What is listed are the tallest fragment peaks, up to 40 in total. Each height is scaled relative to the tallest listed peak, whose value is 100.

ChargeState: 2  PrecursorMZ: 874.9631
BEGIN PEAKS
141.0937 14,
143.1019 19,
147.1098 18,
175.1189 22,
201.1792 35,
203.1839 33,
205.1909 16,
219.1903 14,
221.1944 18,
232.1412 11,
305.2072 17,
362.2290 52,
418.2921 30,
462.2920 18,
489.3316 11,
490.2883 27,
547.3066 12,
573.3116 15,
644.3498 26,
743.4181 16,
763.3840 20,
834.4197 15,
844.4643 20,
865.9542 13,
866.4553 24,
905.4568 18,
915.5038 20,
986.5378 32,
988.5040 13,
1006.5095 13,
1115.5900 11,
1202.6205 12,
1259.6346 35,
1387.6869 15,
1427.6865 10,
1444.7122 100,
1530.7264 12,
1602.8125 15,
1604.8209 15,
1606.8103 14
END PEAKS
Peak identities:
  175.1189 y1
  232.1412 y2
  362.2290 b1
  462.2920 a2
  490.2883 b2
  547.3066 b3
  573.3116 y6
  644.3498 y7
  743.4181 y8
  763.3840 b5
  834.4197 b6
  844.4643 y9
  865.9542 prec-H2O 2+
  866.4553 prec-NH3 2+
  905.4568 b7
  915.5038 y10
  986.5378 y11
  988.5040 b8-H2O
  1006.5095 b8
  1115.5900 y12
  1202.6205 y13
  1259.6346 y14
  1387.6869 y15
Rank 1: [iTRAQ8plex]-GQGSEAATVAGGQVGR, 0.99
Mods: an iTRAQ 8-plex tag on the N-terminus
Calculated mass: 1747.9120 Da
Precursor error: -0.2 ppm
Matched intensity: 54%
Bond coverage: 12 of 15
Precursor neutral mass: 1747.912 Da

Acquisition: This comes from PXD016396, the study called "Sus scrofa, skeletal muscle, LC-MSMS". Taxon: Sus scrofa domesticus. Muscle lysed in SDS/urea buffer with PMSF, reduced with TCEP, alkylated with iodoacetamide, trypsin digested, iTRAQ 8-plex labelled, pooled and fractionated; nano-LC-MS/MS on an Orbitrap instrument. Experimental condition: run type: fraction series; strain: Duroc x Landrace x Large White crossbred; material: longissimus dorsi skeletal muscle; multiplexed diets: control (1.31% lysine), lysine deficiency (0.83% lysine), lysine rescue, pooled reference; fraction: 10. The proteins underwent trypsin digestion. Note that the data were acquired on Orbitrap Fusion with HCD fragmentation.